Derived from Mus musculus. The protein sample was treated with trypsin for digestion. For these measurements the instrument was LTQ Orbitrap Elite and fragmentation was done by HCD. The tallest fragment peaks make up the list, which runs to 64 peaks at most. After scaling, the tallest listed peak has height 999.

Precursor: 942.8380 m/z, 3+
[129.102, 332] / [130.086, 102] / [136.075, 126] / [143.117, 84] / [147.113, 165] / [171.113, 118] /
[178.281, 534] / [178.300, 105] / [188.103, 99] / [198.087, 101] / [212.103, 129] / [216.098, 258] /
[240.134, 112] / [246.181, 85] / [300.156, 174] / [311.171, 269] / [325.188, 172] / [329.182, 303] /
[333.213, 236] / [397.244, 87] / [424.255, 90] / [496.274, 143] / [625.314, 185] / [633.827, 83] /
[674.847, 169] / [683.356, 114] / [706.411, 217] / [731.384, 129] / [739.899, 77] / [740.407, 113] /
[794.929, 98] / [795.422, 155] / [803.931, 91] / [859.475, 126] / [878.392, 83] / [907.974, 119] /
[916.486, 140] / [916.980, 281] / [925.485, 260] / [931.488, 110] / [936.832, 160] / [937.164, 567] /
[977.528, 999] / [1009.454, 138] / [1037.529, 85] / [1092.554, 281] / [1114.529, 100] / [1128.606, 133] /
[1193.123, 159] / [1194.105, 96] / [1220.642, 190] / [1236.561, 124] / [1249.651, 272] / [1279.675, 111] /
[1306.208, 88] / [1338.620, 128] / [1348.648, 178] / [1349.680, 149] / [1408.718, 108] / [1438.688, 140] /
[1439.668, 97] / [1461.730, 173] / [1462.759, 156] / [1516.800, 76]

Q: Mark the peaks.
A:
y1-18 129.10
y1-17 130.09
imm(Y) 136.08
y1 147.11
a2 188.10
b2-18 198.09
b2 216.10
y2 246.18
b3-18 311.17
b3 329.18
y3 333.21
b4-18 424.26
y4 496.27
b11-17^2+ 625.31
b11^2+ 633.83
b12^2+ 683.36
y6 706.41
b13-17^2+ 731.38
b13^2+ 739.90
b13^2+ M+1 740.41
b14-18^2+ 794.93
b14-17^2+ 795.42
b14^2+ 803.93
b15-17^2+ 859.48
b16-18^2+ 916.49
b16-17^2+ 916.98
b16^2+ 925.49
parent-18^3+ 936.83
parent-17^3+ 937.16
y9 977.53
y10 1092.55
y20^2+ 1128.61
y21^2+ 1193.12
y11 1220.64
y22^2+ 1249.65
y23^2+ 1306.21

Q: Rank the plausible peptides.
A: QSLIESSHRVEVLQKDPSSPLYSVK - almost certain

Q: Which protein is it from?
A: ATP-dependent RNA helicase DDX25 (Ddx25, Q9QY15), residues 74 to 98.